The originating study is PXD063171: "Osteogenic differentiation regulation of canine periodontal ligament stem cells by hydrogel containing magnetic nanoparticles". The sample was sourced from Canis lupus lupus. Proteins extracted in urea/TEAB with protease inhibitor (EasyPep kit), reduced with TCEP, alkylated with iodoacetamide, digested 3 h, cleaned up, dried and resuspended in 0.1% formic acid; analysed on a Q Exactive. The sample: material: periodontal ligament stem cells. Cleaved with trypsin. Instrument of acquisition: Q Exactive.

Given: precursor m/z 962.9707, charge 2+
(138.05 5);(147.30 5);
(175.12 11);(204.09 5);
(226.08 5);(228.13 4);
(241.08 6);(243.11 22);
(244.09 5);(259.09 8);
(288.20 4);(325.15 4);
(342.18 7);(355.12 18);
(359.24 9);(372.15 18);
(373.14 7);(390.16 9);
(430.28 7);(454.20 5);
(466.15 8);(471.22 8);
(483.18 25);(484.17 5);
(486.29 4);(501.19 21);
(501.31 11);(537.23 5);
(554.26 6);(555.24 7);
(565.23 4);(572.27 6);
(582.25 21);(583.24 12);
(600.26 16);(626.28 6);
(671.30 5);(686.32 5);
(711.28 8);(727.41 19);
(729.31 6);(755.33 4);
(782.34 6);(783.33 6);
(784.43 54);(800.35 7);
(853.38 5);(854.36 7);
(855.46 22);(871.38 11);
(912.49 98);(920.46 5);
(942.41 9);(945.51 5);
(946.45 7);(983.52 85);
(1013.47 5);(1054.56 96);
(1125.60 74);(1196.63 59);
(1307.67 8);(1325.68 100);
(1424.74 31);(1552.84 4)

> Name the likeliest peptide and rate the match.
1) EENQVEAAAAGAGPEAAALR (very strong)

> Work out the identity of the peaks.
ion	m/z
y15	1325.68
y10	912.49
y12	1054.56
y11	983.52
y13	1125.60
y14	1196.63
y8	784.43
y16	1424.74
b4-H2O	483.18
int. NQ	243.11
y9	855.46
b5-H2O	582.25
b4	501.19
y7	727.41
int. ENQ	372.15
b3-H2O	355.12
b5	600.26
b5-NH3	583.24
y1	175.12
b8	871.38
y5	501.31
b9	942.41
y3	359.24
int. ENQV	471.22
b2	259.09
y15-H2O	1307.67
int. NQV	342.18
b3	373.14
y4	430.28
a5	572.27
b2-H2O	241.08
b6	729.31
int. EN	244.09
int. EN-H2O	226.08
y2	288.20
int. QV	228.13

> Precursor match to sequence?
The mass error is -0.9 ppm, as the calculated m/z is 962.9716.